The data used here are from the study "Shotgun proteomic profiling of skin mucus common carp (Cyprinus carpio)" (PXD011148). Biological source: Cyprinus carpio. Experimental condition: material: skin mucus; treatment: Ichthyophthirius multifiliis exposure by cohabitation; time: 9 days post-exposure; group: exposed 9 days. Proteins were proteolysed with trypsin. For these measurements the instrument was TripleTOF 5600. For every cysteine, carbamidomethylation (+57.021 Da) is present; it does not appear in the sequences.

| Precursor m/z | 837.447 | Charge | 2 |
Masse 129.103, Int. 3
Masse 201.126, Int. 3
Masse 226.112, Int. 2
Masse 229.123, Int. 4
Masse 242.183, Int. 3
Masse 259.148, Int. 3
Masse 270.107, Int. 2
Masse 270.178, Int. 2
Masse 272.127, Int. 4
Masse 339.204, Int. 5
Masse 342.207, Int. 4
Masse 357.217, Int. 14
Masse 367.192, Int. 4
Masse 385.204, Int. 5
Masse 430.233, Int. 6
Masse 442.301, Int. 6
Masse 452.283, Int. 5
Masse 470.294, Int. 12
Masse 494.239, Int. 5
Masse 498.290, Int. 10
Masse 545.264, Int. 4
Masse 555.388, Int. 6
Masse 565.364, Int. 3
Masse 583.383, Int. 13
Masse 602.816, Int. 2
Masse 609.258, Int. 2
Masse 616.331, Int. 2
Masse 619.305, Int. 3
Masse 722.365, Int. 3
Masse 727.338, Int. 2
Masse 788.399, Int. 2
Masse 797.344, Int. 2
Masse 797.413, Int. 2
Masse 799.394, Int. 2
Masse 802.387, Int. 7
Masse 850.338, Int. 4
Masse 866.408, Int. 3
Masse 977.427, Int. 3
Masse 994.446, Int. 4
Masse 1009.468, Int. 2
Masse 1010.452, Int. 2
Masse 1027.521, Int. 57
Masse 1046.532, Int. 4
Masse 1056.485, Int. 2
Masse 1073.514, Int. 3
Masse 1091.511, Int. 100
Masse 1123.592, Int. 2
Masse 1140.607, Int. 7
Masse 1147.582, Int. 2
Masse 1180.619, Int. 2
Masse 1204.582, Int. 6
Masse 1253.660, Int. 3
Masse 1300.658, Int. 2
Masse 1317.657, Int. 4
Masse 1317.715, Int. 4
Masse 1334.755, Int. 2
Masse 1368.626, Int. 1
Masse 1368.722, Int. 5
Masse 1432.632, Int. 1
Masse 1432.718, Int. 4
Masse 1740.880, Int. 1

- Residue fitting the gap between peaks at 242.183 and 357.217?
  The residue mass of aspartate (D) is 115.027, which matches the gap of 115.034.

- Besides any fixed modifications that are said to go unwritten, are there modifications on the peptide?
  Yes. Mods: oxidation on M13.

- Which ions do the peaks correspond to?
  y4 (494.239), y5 (609.258), y8 (866.408), y9 (994.446), y10 (1091.511), y11 (1204.582), y12 (1317.657), y13 (1432.718), b2 (242.183), b3 (357.217), b4 (470.294), b5 (583.383), y5-CH4SO (545.264), y9-NH3 (977.427), y10-H2O (1073.514), y12-NH3 (1300.658), b3-H2O (339.204), b4-H2O (452.283), b5-H2O (565.364), a4 (442.301)

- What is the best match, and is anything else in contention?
  IKDLLPQGSIDAM[Oxidation]TR (prob. 0.99)

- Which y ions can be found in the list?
  y4, y5, y8, y9, y10, y11, y12 and y13.

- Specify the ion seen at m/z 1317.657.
  m/z 1317.657: y12, the last 12 residues (LLPQGSIDAMTR), charge 1+.

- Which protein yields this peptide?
  Serpin B6 (LOC122140051, A0A9Q9X9J7), residues 200 to 214.

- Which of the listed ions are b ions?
  b2, b3, b4 and b5.